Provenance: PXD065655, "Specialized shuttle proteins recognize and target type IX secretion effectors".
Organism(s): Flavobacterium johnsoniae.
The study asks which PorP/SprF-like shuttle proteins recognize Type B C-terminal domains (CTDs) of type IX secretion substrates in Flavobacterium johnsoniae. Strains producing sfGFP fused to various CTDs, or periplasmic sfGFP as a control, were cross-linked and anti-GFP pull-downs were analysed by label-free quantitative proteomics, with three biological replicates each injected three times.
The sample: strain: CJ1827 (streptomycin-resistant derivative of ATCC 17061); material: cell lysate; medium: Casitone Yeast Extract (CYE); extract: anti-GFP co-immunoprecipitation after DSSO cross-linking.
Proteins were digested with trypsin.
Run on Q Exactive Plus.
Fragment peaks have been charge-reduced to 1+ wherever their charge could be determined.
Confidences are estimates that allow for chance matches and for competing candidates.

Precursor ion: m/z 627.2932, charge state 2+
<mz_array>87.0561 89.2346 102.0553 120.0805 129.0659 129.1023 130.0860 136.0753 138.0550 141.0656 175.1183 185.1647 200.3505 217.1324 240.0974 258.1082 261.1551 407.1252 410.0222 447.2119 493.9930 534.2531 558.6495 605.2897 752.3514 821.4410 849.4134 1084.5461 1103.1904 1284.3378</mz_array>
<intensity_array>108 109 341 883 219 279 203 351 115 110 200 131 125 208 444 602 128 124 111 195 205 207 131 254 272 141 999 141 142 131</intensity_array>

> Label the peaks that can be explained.
261.1551 = y2; 447.2119 = y4; 534.2531 = y5; 605.2897 = y6; 752.3514 = y7; 849.4134 = y8; 258.1082 = b2; 129.1023 = y1-18; 130.0860 = y1-17; 240.0974 = b2-18; 102.0553 = a1; 87.0561 = immonium N; 120.0805 = immonium F

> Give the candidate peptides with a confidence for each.
  EQFPFASADNK [high, 99%]